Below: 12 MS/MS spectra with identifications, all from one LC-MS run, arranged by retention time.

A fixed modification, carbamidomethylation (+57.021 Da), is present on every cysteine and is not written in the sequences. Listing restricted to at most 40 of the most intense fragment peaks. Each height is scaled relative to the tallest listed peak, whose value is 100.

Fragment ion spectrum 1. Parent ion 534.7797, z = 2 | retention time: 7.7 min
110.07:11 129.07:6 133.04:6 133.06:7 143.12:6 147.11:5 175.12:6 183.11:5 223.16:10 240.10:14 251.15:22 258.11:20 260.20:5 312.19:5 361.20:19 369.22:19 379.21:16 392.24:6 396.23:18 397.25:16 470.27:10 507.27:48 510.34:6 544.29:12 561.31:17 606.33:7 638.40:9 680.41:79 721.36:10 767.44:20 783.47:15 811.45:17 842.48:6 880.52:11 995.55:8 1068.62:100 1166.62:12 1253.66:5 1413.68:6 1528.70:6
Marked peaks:
175.12  y1 +R
369.22  y3 +PP
470.27  y4 +T
680.41  y6 +PL
811.45  y7 +M
258.11  b2 +EQ
240.10  b2-H2O
312.19  int. PLT
Interpretation: EQMPLTPPR
Assignment confidence: confident, 99%
Next best: none close
PTMs: none
Precursor error: +1.4 ppm
Explained intensity: 27%
Cleavages seen: 5 of 8
Apparently also in the isolation window: HIQQVDCSGNDLEQLHIK, 4+, precursor 534.26. Ions: y1 147.11, b2 251.15, y2 260.20, b3 379.21, y3 397.25, b4 507.27, y4 510.34, y5 638.40, b6 721.36, y6 767.44, y8 995.55, y10 1166.62, y12 1413.68, y13 1528.70

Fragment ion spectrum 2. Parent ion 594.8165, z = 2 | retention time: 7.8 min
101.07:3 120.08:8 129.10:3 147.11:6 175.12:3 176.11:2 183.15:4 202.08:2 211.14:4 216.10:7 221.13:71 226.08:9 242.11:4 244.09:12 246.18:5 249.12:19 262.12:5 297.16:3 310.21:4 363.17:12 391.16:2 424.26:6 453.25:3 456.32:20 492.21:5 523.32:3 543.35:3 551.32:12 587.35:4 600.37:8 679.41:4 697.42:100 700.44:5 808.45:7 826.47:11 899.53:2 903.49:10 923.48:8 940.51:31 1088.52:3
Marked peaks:
147.11  y1 +K
246.18  y2 +V
456.32  y4 +PI
543.35  y5 +S
600.37  y6 +G
697.42  y7 +P
826.47  y8 +E
940.51  y9 +N
249.12  b2 +TF
363.17  b3 +N
492.21  b4 +E
129.10  y1-H2O
679.41  y7-H2O
808.45  y8-H2O
923.48  y9-NH3
221.13  a2
183.15  int. PI-CO
211.14  int. PI
216.10  int. NE-CO
226.08  int. NE-H2O
242.11  int. PGS
244.09  int. NE
262.12  int. FN
310.21  int. PIV
391.16  int. FNE
551.32  int. PGSPIV
120.08  imm F
Interpretation: TFNEPGSPIVK
Assignment confidence: confident, 99%
Next best: none close
PTMs: none
Precursor error: -0.2 ppm
Explained intensity: 89%
Cleavages seen: 8 of 10

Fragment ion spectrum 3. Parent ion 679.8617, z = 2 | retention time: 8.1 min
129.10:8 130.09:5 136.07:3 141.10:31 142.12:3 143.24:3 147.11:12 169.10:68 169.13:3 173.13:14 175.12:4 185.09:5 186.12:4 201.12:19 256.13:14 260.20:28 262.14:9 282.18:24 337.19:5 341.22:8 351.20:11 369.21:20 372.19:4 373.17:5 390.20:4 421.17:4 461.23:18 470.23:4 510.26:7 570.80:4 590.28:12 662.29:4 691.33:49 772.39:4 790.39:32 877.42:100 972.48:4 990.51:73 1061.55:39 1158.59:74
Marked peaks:
147.11  y1 +K
262.14  y2 +D
390.20  y3 +Q
461.23  y4 +A
590.28  y5 +E
691.33  y6 +T
790.39  y7 +V
877.42  y8 +S
990.51  y9 +L
1061.55  y10 +A
1158.59  y11 +P
201.12  b2 +IS
369.21  b4 +PA
129.10  y1-H2O
130.09  y1-NH3
372.19  y3-H2O
373.17  y3-NH3
570.80  y11-H2O++
351.20  b4-H2O
173.13  a2
141.10  int. PA-CO
169.10  int. PA
185.09  int. SP
256.13  int. SPA
282.18  int. PAL
Interpretation: ISPALSVTEAQDK
Assignment confidence: confident, 99%
Next best: none close
PTMs: none
Precursor error: -0.0 ppm
Explained intensity: 88%
Cleavages seen: 11 of 12

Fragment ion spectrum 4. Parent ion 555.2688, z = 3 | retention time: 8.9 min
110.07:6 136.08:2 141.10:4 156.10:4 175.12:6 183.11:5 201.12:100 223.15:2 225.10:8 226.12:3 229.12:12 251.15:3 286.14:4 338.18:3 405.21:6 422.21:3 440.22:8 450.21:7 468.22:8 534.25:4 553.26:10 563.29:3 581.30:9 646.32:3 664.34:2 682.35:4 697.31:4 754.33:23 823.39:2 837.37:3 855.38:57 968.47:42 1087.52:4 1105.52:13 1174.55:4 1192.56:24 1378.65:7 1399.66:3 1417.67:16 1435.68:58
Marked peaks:
175.12  y1 +R
405.21  y3 +TE
534.25  y4 +E
697.31  y5 +Y
754.33  y6 +G
855.38  y7 +T
968.47  y8 +L
1105.52  y9 +H
1192.56  y10 +S
646.32  y11++ +V
1378.65  y12 +S
1435.68  y13 +G
229.12  b2 +DL
286.14  b3 +G
837.37  y7-H2O
1087.52  y9-H2O
1174.55  y10-H2O
1417.67  y13-H2O
201.12  a2
223.15  int. HL-CO
225.10  int. SH
251.15  int. HL
338.18  int. SHL
110.07  imm H
136.08  imm Y
Interpretation: DLGSVSHLTGYETER
Assignment confidence: confident, 99%
Next best: none close
PTMs: none
Precursor error: -0.2 ppm
Explained intensity: 85%
Cleavages seen: 12 of 14

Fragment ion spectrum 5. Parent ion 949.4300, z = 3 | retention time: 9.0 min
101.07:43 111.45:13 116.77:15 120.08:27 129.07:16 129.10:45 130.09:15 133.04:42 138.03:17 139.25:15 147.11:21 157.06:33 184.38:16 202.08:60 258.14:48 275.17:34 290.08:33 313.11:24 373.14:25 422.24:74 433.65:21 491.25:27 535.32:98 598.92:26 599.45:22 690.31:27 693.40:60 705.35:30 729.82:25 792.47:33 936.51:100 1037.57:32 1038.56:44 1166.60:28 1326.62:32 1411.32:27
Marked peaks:
147.11  y1 +K
275.17  y2 +Q
422.24  y3 +F
535.32  y4 +L
693.40  y6 +SA
792.47  y7 +V
936.51  y9 +GS
1037.57  y10 +T
1166.60  y11 +E
1326.62  y12 +C
202.08  b2 +SN
129.10  y1-H2O
130.09  y1-NH3
258.14  y2-NH3
313.11  b3-NH3
290.08  int. CE
373.14  int. QED
101.07  imm Q
120.08  imm F
133.04  imm C(cam)
Interpretation: SNQEDVDKASSSNSACETGSVSALFQK
Assignment confidence: probable, 90%
Next best: none close
PTMs: only the fixed ones
Precursor error: +0.3 ppm
Explained intensity: 70%
Cleavages seen: 11 of 26

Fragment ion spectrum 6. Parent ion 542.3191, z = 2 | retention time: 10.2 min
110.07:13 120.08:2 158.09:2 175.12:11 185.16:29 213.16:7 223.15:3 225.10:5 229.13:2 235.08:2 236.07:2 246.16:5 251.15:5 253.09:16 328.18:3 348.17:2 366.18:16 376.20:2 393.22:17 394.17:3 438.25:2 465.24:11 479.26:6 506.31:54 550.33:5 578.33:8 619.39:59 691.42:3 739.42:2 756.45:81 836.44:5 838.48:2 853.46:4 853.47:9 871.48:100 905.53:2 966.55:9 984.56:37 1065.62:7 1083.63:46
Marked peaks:
175.12  y1 +R
246.16  y2 +A
393.22  y3 +F
506.31  y4 +L
619.39  y5 +L
756.45  y6 +H
871.48  y7 +D
984.56  y8 +L
213.16  b2 +VL
328.18  b3 +D
465.24  b4 +H
578.33  b5 +L
691.42  b6 +L
838.48  b7 +F
158.09  y1-NH3
229.13  y2-NH3
376.20  y3-NH3
739.42  y6-NH3
853.47  y7-H2O
966.55  y8-H2O
185.16  a2
550.33  a5
1083.63  prec
223.15  int. HL-CO
225.10  int. DH-CO
251.15  int. HL
253.09  int. DH
366.18  int. LDH
479.26  int. LDHL
110.07  imm H
120.08  imm F
Interpretation: VLDHLLFAR
Assignment confidence: confident, 99%
Next best: none close
PTMs: none
Precursor error: -0.0 ppm
Explained intensity: 95%
Cleavages seen: 8 of 8

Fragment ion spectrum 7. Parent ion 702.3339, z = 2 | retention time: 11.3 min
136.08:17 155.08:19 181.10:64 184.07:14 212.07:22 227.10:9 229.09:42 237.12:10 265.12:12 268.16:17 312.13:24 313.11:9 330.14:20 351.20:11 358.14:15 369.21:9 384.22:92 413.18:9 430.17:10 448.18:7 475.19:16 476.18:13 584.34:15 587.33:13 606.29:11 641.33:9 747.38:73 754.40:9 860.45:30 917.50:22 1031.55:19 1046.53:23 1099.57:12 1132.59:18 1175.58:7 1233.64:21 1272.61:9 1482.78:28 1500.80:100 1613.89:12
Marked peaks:
860.45  y8
1046.53  y9 +W
1175.58  y10 +E
1272.61  y11 +P
358.14  b3 +MPE
Interpretation: MPEWIGGESELR
Assignment confidence: probable, 90%
Next best: none close
PTMs: none
Precursor error: -1.3 ppm
Explained intensity: 9%
Cleavages seen: 4 of 11

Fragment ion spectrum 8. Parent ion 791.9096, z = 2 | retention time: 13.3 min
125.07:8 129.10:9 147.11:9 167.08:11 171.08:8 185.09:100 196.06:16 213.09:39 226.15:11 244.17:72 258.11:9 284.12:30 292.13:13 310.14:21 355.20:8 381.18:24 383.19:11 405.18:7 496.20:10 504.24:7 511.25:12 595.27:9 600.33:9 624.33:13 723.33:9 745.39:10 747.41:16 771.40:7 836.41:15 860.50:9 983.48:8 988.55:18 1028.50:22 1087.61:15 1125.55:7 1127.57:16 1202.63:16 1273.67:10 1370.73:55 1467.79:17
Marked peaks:
147.11  y1 +K
244.17  y2 +P
600.33  y5 +QEV
747.41  y6 +F
988.55  y8 +QL
1087.61  y9 +V
1202.63  y10 +D
1273.67  y11 +A
1370.73  y12 +P
1467.79  y13 +P
213.09  b2 +DP
310.14  b3 +P
381.18  b4 +A
496.20  b5 +D
595.27  b6 +V
723.33  b7 +Q
836.41  b8 +L
983.48  b9 +F
129.10  y1-H2O
226.15  y2-H2O
292.13  b3-H2O
185.09  a2
258.11  int. QE
284.12  int. PAD
383.19  int. PADV
405.18  int. FQE
504.24  int. FQEV
511.25  int. PADVQ
624.33  int. PADVQL
Interpretation: DPPADVQLFQEVPK
Assignment confidence: confident, 99%
Next best: none close
PTMs: none
Precursor error: +0.5 ppm
Explained intensity: 83%
Cleavages seen: 11 of 13

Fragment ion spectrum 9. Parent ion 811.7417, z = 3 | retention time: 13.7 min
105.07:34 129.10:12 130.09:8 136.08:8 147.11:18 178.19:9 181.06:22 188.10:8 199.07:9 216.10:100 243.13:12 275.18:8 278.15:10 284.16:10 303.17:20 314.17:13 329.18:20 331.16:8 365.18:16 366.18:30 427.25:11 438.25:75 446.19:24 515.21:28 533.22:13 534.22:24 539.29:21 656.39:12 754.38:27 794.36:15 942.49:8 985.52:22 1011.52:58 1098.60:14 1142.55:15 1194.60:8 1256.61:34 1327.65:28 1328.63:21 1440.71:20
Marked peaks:
147.11  y1 +K
438.25  y4 +PGH
539.29  y5 +T
754.38  y7 +SQ
1011.52  y10 +GSL
1142.55  y11 +M
1256.61  y12 +N
1327.65  y13 +A
1440.71  y14 +L
216.10  b2 +SQ
329.18  b3 +L
129.10  y1-H2O
130.09  y1-NH3
199.07  b2-NH3
188.10  a2
243.13  int. LE
314.17  int. LEA
136.08  imm Y
Interpretation: SQLEAYSTLLANMGSLSQTPGHK
Assignment confidence: confident, 99%
Next best: none close
PTMs: none
Precursor error: +1.1 ppm
Explained intensity: 57%
Cleavages seen: 11 of 22

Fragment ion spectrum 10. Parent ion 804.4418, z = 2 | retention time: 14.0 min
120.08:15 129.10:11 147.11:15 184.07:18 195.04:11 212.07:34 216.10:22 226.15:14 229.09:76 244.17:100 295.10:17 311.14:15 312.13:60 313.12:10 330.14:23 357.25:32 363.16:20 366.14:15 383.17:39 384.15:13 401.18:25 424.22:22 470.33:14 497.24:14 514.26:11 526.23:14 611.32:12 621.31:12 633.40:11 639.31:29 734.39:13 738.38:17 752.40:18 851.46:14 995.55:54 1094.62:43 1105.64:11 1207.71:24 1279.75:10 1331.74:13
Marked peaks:
147.11  y1 +K
244.17  y2 +P
357.25  y3 +L
470.33  y4 +L
633.40  y5 +Y
995.55  y8 +SQF
1094.62  y9 +V
1207.71  y10 +L
229.09  b2 +NN
330.14  b3 +T
401.18  b4 +A
514.26  b5 +L
129.10  y1-H2O
226.15  y2-H2O
212.07  b2-NH3
312.13  b3-H2O
313.12  b3-NH3
383.17  b4-H2O
384.15  b4-NH3
497.24  b5-NH3
216.10  int. NT
311.14  int. FY
363.16  int. SQF
424.22  int. FYL
526.23  int. SQFY
120.08  imm F
Interpretation: NNTALVSQFYLLPK
Assignment confidence: confident, 99%
Next best: none close
PTMs: none
Precursor error: -1.8 ppm
Explained intensity: 78%
Cleavages seen: 10 of 13

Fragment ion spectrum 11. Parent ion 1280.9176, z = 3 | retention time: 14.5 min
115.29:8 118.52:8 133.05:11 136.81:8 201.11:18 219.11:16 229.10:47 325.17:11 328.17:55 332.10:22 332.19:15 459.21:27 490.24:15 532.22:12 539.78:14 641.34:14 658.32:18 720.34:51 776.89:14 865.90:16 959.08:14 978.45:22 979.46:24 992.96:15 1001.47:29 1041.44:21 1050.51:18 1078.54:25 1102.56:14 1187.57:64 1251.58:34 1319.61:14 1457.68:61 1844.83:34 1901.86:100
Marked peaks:
1041.44  y9
1251.58  y11 +PL
219.11  b2 +AF
332.19  b3 +I
641.34  b6 +THA
979.46  b10
490.24  b10++
1078.54  b11 +V
539.78  b11++
1457.68  b14 +YES
865.90  b16++ +IC
1844.83  b17 +N
1901.86  b18 +G
658.32  y6-CH4SO
1187.57  y11-CH4SO
201.11  b2-H2O
720.34  b14-H2O++
776.89  b15-H2O++
229.10  int. PM
328.17  int. VPM
332.10  int. CNG
459.21  int. PMVM
Interpretation: AFITHAGSHGVYESICNGVPMVMMPLFGDQM(+15.99)DNAK
Assignment confidence: probable, 90%
Next best: none close
PTMs: oxidation on M31
Precursor error: +1.9 ppm
Explained intensity: 79%
Cleavages seen: 11 of 34

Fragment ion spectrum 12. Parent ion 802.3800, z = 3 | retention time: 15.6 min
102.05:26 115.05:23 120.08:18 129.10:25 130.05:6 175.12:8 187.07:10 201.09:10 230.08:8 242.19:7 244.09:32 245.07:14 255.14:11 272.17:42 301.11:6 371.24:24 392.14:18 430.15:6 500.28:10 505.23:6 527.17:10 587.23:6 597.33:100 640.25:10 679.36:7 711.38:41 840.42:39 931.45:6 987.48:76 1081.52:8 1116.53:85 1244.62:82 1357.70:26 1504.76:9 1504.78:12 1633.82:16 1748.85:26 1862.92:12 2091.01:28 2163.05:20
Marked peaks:
175.12  y1 +R
272.17  y2 +P
371.24  y3 +V
500.28  y4 +E
597.33  y5 +P
711.38  y6 +N
840.42  y7 +E
987.48  y8 +F
1116.53  y9 +E
1244.62  y10 +K
1357.70  y11 +L
679.36  y11++
1504.78  y12 +F
1633.82  y13 +E
1748.85  y14 +D
2091.01  y17 +DNL
1081.52  y18++ +A
115.05  b2 +GG
244.09  b3 +E
430.15  b5 +AD
255.14  y2-NH3
527.17  b6-NH3
640.25  b7-NH3
187.07  int. GE
201.09  int. EA
230.08  int. DN
242.19  int. LK
245.07  int. DE
301.11  int. ADN
392.14  int. DEF
505.23  int. LDEF
102.05  imm E
120.08  imm F
Interpretation: GGEADNLDEFLKEFENPEVPR
Assignment confidence: confident, 99%
Next best: none close
PTMs: none
Precursor error: -0.0 ppm
Explained intensity: 91%
Cleavages seen: 18 of 20

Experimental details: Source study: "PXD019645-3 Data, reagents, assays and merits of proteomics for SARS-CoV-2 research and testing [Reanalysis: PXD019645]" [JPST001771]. Recorded for this sample: material: cells. Peptides were generated by digestion with trypsin. MS/MS acquired on Orbitrap Fusion Lumos.